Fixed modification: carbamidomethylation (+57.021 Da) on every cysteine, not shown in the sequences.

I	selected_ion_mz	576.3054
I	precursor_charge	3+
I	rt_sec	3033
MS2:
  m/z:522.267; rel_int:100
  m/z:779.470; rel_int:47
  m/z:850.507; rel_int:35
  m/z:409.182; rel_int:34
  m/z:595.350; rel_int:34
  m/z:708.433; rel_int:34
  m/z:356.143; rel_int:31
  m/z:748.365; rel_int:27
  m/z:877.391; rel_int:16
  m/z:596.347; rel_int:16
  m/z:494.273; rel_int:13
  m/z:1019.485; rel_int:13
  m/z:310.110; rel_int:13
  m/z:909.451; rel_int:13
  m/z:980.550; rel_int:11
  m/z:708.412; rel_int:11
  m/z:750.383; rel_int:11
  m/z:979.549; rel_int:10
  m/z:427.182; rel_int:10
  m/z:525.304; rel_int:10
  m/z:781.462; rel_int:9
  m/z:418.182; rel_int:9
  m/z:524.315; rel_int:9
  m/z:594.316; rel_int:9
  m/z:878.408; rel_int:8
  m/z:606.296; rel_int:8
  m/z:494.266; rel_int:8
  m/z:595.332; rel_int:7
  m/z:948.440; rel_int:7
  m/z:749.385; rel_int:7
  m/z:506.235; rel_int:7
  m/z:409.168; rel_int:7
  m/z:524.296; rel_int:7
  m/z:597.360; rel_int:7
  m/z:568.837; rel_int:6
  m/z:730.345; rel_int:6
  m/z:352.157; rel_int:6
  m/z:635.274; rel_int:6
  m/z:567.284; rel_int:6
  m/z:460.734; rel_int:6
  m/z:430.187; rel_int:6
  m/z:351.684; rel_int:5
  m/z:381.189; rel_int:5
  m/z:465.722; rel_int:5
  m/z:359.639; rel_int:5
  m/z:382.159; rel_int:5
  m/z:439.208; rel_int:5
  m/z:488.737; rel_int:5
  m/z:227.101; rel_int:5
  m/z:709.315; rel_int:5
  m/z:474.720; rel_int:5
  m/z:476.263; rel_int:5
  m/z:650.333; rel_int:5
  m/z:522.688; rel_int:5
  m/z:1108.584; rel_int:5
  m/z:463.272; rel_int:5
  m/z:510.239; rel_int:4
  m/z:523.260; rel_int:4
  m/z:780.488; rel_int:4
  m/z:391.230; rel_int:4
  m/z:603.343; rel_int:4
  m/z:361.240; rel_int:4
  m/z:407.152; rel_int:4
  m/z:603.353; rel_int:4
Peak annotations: 522.267 b5; 779.470 y7; 850.507 y8; 409.182 b4; 595.350 y5; 708.433 y6; 356.143 int. PEE; 748.365 b7; 877.391 b8; 494.273 a5; 1019.485 b10; 310.110 b3; 980.550 y9 13C; 979.549 y9; 427.182 int. PEEA; 524.315 y4; 594.316 y11-H2O++; 948.440 b9; 730.345 b7-H2O; 381.189 a4; 465.722 b9-H2O++; 439.208 b8++; 227.101 int. PE; 474.720 b9++; 1108.584 y10; 510.239 b10++; 361.240 y3
Match: GHDVIPEEAAIAYLTK (0.99)
Intensity explained: 67%
Bond coverage: 11 of 15
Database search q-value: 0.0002
Taxon: Candidatus Lokiarchaeum
Stretches of unproven order: G1-D3, L14-K16

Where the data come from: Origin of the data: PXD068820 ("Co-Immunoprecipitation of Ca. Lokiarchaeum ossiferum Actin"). The sample was prepared from Candidatus Lokiarchaeum ossiferum. The sample: material: formaldehyde-crosslinked cell lysate; treatment: IgG beads (control); extract: immunoprecipitation, on-bead digest. Digest: trypsin. Acquired on timsTOF HT.